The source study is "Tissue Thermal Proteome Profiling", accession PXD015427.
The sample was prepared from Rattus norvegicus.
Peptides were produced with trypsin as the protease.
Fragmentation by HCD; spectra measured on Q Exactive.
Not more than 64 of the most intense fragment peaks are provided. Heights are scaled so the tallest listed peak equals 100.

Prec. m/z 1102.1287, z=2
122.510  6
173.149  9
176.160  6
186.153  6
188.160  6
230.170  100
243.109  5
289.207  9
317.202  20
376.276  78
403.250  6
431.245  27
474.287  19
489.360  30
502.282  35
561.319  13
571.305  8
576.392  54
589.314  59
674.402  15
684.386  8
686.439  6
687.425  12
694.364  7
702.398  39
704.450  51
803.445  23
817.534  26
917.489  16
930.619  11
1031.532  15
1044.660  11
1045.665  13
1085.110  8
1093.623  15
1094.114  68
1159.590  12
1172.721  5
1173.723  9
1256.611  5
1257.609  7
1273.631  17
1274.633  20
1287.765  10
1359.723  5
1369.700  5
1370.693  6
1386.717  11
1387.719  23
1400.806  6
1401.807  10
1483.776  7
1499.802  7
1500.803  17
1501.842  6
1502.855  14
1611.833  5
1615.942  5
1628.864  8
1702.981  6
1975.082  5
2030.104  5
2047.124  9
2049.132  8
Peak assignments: y1+ +K[TMT6plex] 376.276, y2+ +L 489.360, y3+ +S 576.392, y4+ +Q 704.450, y5+ +I 817.534, y6+ +L 930.619, y7+ +N 1044.660, y8+ +Q 1172.721, y10+ +NN 1400.806, y11+ +T 1501.842, b1+ +[TMT6plex]-S 317.202, b2+ +N 431.245, b3+ +A 502.282, b4+ +S 589.314, b5+ +L 702.398, b6+ +T 803.445, b7+ +N 917.489, b8+ +N 1031.532, b9+ +Q 1159.590, b10+ +N 1273.631, b11+ +L 1386.717, b12+ +I 1499.802, y4-H2O+ 686.439, y4-NH3+ 687.425, b4-H2O+ 571.305, b5-H2O+ 684.386, b10-NH3+ 1256.611, b11-NH3+ 1369.700, a1+ 289.207, a2+ 403.250, a3+ 474.287, a4+ 561.319, a5+ 674.402, internal-NQ 243.109, cleaved tag 230.170, y7+ M+1 1045.665, b10-NH3+ M+1 1257.609, b10+ M+1 1274.633, b11-NH3+ M+1 1370.693, y10+ M+1 1401.807
Ranking:
* [TMT6plex]-SNASLTNNQNLIQSLK[TMT6plex]: confident, 99%
Mods: a TMT 6/10/11-plex tag on the N-terminus and a TMT 6/10/11-plex tag on K16; Precursor error: +2.5 ppm; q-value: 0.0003; From protein: Nucleoprotein TPR (Tpr, F1MA98); Precursor neutral mass: 2202.243 Da; Stretches of unproven order: none